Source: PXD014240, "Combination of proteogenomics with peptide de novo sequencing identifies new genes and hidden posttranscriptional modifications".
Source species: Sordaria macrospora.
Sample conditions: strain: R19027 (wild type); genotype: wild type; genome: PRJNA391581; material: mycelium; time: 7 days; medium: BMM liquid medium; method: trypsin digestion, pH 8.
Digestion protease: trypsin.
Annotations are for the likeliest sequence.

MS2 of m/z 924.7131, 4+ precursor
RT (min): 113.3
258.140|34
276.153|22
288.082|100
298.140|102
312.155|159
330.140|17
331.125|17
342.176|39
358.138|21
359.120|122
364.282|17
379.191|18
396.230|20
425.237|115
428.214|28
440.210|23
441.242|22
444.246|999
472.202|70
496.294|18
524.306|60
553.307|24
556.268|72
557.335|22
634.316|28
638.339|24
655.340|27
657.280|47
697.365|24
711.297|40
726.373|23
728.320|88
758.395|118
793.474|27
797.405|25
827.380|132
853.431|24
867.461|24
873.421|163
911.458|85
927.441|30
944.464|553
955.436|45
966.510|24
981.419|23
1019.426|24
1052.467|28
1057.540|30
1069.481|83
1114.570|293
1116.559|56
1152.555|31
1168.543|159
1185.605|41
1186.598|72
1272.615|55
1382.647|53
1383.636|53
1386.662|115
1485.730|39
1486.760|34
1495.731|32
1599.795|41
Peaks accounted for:
ion	m/z
y2	276.153
y4	444.246
y5	557.335
y7	758.395
y8	873.421
y9	944.464
y10	1057.540
y11	1114.570
y12	1185.605
y13	1272.615
y14	1386.662
y15	1485.730
b3	288.082
b4	359.120
b5	472.202
b7	657.280
b8	728.320
b9	827.380
b10	955.436
b11	1069.481
b12	1168.543
b14	1382.647
b15	1495.731
y2-18	258.140
y8-18^2	428.214
y9-17	927.441
b8-17	711.297
b11-17	1052.467
a4	331.125
internal PAE	298.140
internal PDV	312.155
internal NSAG	330.140
internal VQN	342.176
internal PDVL	425.237
internal VQNV	441.242
internal PDVLV	524.306
Rank 1: DGN[+0.9840]AINAAVQNVVDLYGAPDVLVNSAGIADSNIPAEK, 0.95
Modifications: deamidation on N3
Precursor error: -2.5 ppm
Backbone bonds with an ion: 23 of 36
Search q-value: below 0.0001
Taxon: Sordaria macrospora
Precursor neutral mass: 3694.823 Da
Residues the ladder does not order: D1-N3, N6-A7, V13-D14, Y16-L22, S31-N32, P34-A35, E36-K37